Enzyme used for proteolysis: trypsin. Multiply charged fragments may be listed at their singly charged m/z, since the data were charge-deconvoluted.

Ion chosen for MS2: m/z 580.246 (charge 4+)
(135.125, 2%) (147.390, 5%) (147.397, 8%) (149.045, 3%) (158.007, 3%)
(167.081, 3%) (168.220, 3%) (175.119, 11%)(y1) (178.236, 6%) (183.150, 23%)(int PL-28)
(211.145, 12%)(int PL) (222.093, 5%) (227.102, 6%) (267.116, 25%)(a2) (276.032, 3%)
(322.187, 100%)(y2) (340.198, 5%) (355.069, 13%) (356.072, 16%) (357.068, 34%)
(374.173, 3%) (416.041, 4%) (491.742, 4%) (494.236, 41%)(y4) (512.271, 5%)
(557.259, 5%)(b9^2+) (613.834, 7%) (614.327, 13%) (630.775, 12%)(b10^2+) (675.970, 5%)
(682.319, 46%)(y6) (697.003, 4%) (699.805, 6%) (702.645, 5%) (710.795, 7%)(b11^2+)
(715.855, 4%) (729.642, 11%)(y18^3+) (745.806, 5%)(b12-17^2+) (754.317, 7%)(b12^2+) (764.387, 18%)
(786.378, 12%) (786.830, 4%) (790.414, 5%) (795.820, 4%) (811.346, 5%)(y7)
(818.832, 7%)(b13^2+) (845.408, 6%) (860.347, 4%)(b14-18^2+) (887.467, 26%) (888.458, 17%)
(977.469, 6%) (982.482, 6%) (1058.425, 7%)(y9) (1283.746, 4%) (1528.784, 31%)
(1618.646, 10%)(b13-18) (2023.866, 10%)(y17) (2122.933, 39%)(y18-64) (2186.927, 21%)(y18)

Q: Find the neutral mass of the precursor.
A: Applying (m/z − 1.00728) × 4 yields 2316.955 Da.

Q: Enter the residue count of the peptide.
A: 19 residues long.

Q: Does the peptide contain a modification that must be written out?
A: Yes, it has oxidation on M10 and carbamidomethylation on C11.

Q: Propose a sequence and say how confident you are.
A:
- MYDRPLAEHM[+15.9949]C[+57.0215]SETSGDFR: fairly confident, 95%

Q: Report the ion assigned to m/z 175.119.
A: Assignment for m/z 175.119: y1, i.e. the last residue (R), charge 1+.